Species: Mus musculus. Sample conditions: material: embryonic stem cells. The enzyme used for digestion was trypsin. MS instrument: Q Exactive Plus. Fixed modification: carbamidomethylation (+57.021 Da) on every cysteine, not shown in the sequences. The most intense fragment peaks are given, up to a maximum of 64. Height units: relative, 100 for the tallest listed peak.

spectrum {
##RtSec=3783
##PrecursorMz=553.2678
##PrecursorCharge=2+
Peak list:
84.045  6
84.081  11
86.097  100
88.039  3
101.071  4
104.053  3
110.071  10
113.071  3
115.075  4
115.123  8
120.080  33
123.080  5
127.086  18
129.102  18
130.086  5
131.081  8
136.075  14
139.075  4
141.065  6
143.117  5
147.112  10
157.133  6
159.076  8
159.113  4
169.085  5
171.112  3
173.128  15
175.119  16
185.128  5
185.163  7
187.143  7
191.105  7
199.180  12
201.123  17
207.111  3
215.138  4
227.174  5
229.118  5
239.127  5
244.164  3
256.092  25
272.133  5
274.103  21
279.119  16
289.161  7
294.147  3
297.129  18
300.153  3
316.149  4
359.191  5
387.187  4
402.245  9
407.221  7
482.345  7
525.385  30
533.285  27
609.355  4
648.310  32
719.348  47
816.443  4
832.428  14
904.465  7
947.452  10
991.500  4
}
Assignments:
| m/z | ion |
|---|---|
| 175.119 | y1 +R |
| 289.161 | y2 +N |
| 402.245 | y3 +I |
| 533.285 | y4 +M |
| 648.310 | y5 +D |
| 719.348 | y6 +A |
| 832.428 | y7 +L |
| 947.452 | y8 +D |
| 159.076 | b2 +AS |
| 274.103 | b3 +D |
| 387.187 | b4 +L |
| 272.133 | y2-NH3 |
| 316.149 | y5-NH3++ |
| 141.065 | b2-H2O |
| 256.092 | b3-H2O |
| 131.081 | a2 |
| 359.191 | a4 |
| 157.133 | int. LA-CO |
| 185.128 | int. LA |
| 201.123 | int. DL-CO |
| 229.118 | int. DL |
| 300.153 | int. DLA |
| 86.097 | immonium L/I |
| 88.039 | immonium D |
| 104.053 | immonium M |
Sequence: ASDLADMINR
Probability: 0.99
PTMs: none
Bond coverage: 8 of 9
Protein: DNA ligase 3 (Lig3, P97386)
Location: 644-653
Taxon: Mus musculus
Measured neutral mass: 1104.521 Da
Order not fixed by the main ion series: A1-S2